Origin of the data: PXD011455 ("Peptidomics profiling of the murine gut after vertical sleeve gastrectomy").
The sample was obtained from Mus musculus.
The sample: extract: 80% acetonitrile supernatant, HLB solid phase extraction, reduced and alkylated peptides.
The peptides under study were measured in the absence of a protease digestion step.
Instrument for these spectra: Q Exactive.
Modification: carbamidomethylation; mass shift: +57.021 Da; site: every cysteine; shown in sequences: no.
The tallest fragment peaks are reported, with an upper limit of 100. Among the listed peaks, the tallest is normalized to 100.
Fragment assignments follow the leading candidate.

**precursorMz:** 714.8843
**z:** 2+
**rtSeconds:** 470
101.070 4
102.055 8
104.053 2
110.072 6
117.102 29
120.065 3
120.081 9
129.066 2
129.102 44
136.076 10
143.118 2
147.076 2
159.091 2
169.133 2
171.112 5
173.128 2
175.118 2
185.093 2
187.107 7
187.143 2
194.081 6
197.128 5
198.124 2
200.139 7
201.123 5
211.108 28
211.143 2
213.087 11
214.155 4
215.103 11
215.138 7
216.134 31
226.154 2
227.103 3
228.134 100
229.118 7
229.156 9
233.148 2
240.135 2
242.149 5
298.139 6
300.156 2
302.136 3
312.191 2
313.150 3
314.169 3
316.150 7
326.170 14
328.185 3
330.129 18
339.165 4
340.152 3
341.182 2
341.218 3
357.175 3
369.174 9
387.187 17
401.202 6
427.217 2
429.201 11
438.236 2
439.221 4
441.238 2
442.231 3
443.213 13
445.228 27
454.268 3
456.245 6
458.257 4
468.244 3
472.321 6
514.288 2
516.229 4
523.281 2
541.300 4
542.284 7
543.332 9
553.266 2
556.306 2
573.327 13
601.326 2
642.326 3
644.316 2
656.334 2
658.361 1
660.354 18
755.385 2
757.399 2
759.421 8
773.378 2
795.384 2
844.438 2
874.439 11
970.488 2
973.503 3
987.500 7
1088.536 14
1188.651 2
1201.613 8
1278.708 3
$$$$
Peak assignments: 120.07: y1; 233.15: y2; 445.23: y4; 573.33: y5; 660.35: y6; 759.42: y7; 874.44: y8; 973.50: y9; 1088.54: y10; 1201.61: y11; 601.33: y11 2+; 228.13: b2; 341.22: b3; 456.25: b4; 541.30: b10 2+; 102.06: y1-H2O; 215.14: y2-H2O; 427.22: y4-H2O; 556.31: y5-NH3; 656.33: y12-H2O 2+; 211.11: b2-NH3; 438.24: b4-H2O; 439.22: b4-NH3; 200.14: a2; 302.14: internal-DVS; 314.17: internal-VDV; 326.17: internal-PDL; 328.19: internal-IDV; 330.13: internal-DVD; 341.18: internal-KPD; 357.18: internal-QID; 401.20: internal-VDVS; 443.21: internal-IDVD; 101.07: imm(Q)
Candidate: VQIDVDVSKPDLT
Confidence in the match: 99%
Could also be: nothing close
Modified residues: none
Calculated mass: 1427.7508 Da
Mass error: +2.3 ppm
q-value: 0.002
Source protein: Vimentin (Vim, P20152)
Precursor neutral mass: 1427.754 Da
Residues whose order the peaks leave open: V1-Q2